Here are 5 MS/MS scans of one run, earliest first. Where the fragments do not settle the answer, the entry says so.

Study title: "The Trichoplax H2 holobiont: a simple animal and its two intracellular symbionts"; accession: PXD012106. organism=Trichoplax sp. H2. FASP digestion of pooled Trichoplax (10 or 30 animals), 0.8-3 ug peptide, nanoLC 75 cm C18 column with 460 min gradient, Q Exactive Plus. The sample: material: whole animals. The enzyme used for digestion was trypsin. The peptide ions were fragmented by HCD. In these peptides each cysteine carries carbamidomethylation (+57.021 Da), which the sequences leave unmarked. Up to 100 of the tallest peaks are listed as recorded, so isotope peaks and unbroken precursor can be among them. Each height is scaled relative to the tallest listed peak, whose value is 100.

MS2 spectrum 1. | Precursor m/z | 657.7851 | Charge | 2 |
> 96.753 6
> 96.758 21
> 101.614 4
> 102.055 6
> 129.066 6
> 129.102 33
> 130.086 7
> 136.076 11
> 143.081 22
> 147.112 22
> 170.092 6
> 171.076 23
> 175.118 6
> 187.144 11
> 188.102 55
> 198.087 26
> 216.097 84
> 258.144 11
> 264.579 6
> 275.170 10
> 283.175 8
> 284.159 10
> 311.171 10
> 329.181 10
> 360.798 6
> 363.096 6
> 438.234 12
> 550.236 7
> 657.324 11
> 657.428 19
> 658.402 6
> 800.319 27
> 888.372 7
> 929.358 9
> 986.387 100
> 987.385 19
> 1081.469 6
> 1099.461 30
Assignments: 147.11 y1, 275.17 y2, 438.23 y3, 800.32 y6, 929.36 y7, 986.39 y8, 1099.46 y9, 550.24 y9^2, 216.10 b2, 329.18 b3, 129.10 y1-H2O, 130.09 y1-NH3, 258.14 y2-NH3, 1081.47 y9-H2O, 198.09 b2-H2O, 311.17 b3-H2O, 188.10 a2, 363.10 internal CSD, 102.06 E immonium, 136.08 Y immonium, 987.39 y8 isotope
Top hit: NTLGECSDYQK
Conf.: very strong, 99%
Molecular formula: C53H83N15O22S; Source protein: Spectrin beta chain (TRIADDRAFT_32414, B3SAT8); Residues whose order the peaks leave open: N1-T2, C6-D8

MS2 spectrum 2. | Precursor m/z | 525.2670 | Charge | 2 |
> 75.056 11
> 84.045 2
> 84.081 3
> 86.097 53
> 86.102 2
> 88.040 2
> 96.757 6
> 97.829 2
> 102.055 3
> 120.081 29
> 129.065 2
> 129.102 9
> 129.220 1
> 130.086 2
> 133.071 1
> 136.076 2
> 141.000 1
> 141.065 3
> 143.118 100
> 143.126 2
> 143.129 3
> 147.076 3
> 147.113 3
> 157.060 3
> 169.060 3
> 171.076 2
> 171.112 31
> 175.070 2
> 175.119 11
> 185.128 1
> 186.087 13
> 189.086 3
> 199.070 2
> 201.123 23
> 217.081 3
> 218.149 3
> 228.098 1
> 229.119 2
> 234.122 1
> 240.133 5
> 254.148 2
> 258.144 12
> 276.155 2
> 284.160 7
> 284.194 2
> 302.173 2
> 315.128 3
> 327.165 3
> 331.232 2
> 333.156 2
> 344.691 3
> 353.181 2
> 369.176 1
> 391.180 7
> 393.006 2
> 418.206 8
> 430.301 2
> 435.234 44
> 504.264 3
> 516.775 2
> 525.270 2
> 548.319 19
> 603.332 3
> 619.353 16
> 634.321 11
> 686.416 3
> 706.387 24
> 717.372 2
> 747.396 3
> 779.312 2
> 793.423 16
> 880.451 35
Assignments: 147.11 y1, 276.16 y2, 391.18 y3, 504.26 y4, 603.33 y5, 302.17 y5^2, 717.37 y6, 186.09 b2, 333.16 b3, 129.10 y1-H2O, 130.09 y1-NH3, 258.14 y2-H2O, 169.06 b2-NH3, 84.05 E-H2O immonium, 84.08 K-NH3 immonium, 86.10 L/I immonium, 88.04 D immonium, 102.06 E immonium, 120.08 F immonium
Top hit: ANFNVIDEK
Conf.: very strong, 99%
Molecular formula: C46H72N12O16; Source protein: SH3 domain-containing protein (TRIADDRAFT_55897, B3RW62); Residues whose order the peaks leave open: A1-N2
Looks chimeric with: GISSSALPYR, 2+, precursor 525.78. Ions: 171.11 b2, 175.12 y1, 435.23 y3, 548.32 y4, 619.35 y5, 706.39 y6, 793.42 y7, 880.45 y8

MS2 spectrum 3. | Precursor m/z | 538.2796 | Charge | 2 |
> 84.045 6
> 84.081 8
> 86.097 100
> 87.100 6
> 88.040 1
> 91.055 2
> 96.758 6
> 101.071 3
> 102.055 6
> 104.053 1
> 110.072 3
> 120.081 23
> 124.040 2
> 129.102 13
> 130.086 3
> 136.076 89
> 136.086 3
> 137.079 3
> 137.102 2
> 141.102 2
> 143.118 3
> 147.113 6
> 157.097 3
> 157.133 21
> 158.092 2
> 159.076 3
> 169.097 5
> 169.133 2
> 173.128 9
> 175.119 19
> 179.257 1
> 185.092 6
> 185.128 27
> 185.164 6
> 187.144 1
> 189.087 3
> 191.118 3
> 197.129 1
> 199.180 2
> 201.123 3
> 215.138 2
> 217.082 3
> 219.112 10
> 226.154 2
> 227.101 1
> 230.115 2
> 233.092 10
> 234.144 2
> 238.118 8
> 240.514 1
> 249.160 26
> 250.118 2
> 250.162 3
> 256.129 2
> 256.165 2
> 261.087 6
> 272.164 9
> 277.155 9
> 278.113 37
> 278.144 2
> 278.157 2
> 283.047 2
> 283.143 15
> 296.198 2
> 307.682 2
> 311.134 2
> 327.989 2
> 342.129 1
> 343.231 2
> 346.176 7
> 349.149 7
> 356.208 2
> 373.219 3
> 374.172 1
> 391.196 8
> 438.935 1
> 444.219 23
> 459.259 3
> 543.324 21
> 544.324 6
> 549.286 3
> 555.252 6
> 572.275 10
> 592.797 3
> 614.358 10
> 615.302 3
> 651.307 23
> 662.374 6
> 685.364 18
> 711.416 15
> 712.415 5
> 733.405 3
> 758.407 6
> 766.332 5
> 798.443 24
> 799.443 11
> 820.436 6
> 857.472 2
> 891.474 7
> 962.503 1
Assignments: 175.12 y1, 444.22 y4, 572.28 y5, 685.36 y6, 798.44 y7, 278.11 b2, 391.20 b3, 158.09 y1-NH3, 555.25 y5-NH3, 261.09 b2-NH3, 374.17 b3-NH3, 250.12 a2, 84.05 Q-NH3 immonium, 86.10 L/I immonium, 88.04 D immonium, 101.07 Q immonium, 136.08 Y immonium, 87.10 L/I immonium isotope, 137.08 Y immonium isotope, 799.44 y7 isotope
Top hit: YNLLQPGDR
Conf.: very strong, 99%
Molecular formula: C47H74N14O15; Source protein: Lysine--tRNA ligase (TRIADDRAFT_50208, B3RVL3); Residues whose order the peaks leave open: Y1-N2, P6-D8
Looks chimeric with: IAASALSDISK, 2+, precursor 538.30. Ions: 147.11 y1, 185.13 b2, 234.14 y2, 256.17 b3, 549.29 y5, 662.37 y6, 733.41 y7, 820.44 y8, 891.47 y9

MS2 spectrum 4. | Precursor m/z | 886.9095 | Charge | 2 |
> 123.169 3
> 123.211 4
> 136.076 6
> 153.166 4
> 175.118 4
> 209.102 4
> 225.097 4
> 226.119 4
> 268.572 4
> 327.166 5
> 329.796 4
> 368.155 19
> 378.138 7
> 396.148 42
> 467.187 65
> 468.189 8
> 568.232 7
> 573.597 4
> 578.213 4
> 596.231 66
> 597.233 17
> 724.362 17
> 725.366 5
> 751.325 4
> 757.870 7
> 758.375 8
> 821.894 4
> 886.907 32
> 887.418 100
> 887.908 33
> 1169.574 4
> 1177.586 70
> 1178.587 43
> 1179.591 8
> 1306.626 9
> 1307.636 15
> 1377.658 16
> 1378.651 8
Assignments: 175.12 y1, 724.36 y6, 1177.59 y10, 1306.63 y11, 1377.66 y12, 757.87 y13^2, 396.15 b3, 467.19 b4, 596.23 b5, 378.14 b3-H2O, 578.21 b5-H2O, 368.16 a3, 568.23 a5, 886.91 precursor^2, 209.10 internal HA, 226.12 internal PQ, 136.08 Y immonium, 468.19 b4 isotope, 597.23 b5 isotope, 725.37 y6 isotope, 758.38 y13^2 isotope, 1178.59 y10 isotope, 1179.59 y10 2nd isotope, 1378.65 y12 isotope
Top hit: (ac)-TDHAEPQIDEGLYSR
Conf.: strong, 90%
Molecular formula: C75H113N21O29; Source protein: E1 ubiquitin-activating enzyme (TRIADDRAFT_25768, B3RWM5); Residues whose order the peaks leave open: T1-D2, P6-D9, E10-S14

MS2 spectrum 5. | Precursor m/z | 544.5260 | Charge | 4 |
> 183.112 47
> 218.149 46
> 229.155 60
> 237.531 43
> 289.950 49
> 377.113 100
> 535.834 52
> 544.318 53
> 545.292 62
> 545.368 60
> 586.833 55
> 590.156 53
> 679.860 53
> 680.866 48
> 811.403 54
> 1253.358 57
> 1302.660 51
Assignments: 586.83 y10^2, 679.86 y12^2, 377.11 b3
Top hit: CSEIVIDGEVRPLDDAMKK
Conf.: weak, 60%
Could also be: none of these [weak, 40%]